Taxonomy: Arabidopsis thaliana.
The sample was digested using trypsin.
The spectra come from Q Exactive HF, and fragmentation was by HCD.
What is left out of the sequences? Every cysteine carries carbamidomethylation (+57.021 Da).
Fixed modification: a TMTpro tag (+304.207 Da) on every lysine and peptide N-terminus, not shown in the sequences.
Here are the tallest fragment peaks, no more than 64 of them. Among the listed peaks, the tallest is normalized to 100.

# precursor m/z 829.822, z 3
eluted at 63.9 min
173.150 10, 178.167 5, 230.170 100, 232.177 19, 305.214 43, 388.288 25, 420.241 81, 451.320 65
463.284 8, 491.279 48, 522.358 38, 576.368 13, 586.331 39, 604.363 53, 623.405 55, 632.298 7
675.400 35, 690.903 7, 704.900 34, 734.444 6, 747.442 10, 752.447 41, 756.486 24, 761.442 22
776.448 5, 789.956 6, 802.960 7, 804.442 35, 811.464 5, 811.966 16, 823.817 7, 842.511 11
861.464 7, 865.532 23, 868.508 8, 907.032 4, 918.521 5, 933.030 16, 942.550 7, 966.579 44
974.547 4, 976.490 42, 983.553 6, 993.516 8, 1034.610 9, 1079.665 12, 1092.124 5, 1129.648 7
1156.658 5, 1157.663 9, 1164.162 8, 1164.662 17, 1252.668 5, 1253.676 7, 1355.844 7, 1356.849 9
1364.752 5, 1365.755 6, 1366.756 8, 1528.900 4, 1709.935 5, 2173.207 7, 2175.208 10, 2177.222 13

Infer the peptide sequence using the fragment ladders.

For precursor m/z 829.822 and charge 3+: neutral mass 2486.444 Da.

y-ion ladder, read starting at the C-terminus, from H2O plus a proton (19.018):
y1 451.320: +432.302 = K(+304.21)
y2 522.358: +71.038 = A
y3 623.405: +101.047 = T
y4 752.447: +129.042 = E
y5 865.532: +113.085 = L/I
y6 966.579: +101.047 = T
y7 1079.665: +113.086 = L/I
What remains between the final y ion and the whole peptide (MH+)? 1407.79 = a gap, not read here

b ions: N-terminus first, starting mass one proton (1.007):
b1 420.241: +419.234 = D with the terminal +304.21
b2 491.279: +71.038 = A
b3 604.363: +113.084 = L/I
b4 675.400: +71.037 = A
b5 804.442: +129.042 = E
b6 861.464: +57.022 = G
b7 976.490: +115.026 = D

Between the cleavages of b 976.490 and y 1079.665, by the precursor mass: 432.30 = K(+304.21)

Matched to DALAEGDKITLETAK, 2486.441 Da calc. The steps do not tell L from I, so the letters chosen there are not shown by the ladders.

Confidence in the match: very high
Ions assigned:
- whole tag, 305.214
- b1, 420.241
- y1, 451.320
- a2, 463.284
- b2, 491.279
- y2, 522.358
- a3, 576.368
- b3, 604.363
- y3, 623.405
- b4, 675.400
- b8++, 704.900
- y4-H2O, 734.444
- y4, 752.447
- y8++, 756.486
- b9++, 761.442
- a5, 776.448
- b10-H2O++, 802.960
- b5, 804.442
- b10++, 811.966
- precursor-H2O+++, 823.817
- y10++, 842.511
- b6, 861.464
- y5, 865.532
- b11++, 868.508
- y11++, 907.032
- b12++, 933.030
- y12++, 942.550
- y6, 966.579
- b13-H2O++, 974.547
- b7, 976.490
- b13++, 983.553
- y14++, 1034.610
- y7, 1079.665